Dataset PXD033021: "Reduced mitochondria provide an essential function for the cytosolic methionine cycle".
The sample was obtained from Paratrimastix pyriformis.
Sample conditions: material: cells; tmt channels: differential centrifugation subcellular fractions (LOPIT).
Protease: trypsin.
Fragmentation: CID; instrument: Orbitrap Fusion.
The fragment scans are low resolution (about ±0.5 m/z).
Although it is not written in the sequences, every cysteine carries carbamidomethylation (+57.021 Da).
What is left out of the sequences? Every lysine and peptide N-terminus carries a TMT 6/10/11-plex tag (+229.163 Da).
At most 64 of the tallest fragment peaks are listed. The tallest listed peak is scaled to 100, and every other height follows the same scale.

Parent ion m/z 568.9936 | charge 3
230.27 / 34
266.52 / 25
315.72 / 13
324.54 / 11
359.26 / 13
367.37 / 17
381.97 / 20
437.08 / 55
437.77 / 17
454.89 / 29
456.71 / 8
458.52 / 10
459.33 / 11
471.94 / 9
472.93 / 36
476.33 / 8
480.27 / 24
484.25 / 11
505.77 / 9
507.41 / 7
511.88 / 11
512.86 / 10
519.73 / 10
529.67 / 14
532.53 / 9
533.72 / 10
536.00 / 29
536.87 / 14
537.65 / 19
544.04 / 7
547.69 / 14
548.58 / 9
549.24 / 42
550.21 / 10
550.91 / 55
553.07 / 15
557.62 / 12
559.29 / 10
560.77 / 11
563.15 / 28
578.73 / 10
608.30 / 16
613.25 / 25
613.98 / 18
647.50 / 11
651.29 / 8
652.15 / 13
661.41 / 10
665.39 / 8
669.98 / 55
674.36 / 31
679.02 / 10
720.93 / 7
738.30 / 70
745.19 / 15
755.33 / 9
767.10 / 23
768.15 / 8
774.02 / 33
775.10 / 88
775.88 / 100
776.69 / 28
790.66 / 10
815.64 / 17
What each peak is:
367.37 b1+
437.08 b5++
472.93 b6++
480.27 b2+
532.53 y2+
549.24 y7++
563.15 parent-H2O+++
608.30 b3+
613.25 y8++
647.50 y3+
665.39 b9++
669.98 y9++
Matches: {"HLQHQANDRK": "99%"}
Calculated mass: 1703.9585 Da; Error: +0.3 ppm; Matched intensity: 24%; Organism: Paratrimastix pyriformis; Neutral mass: 1703.959 Da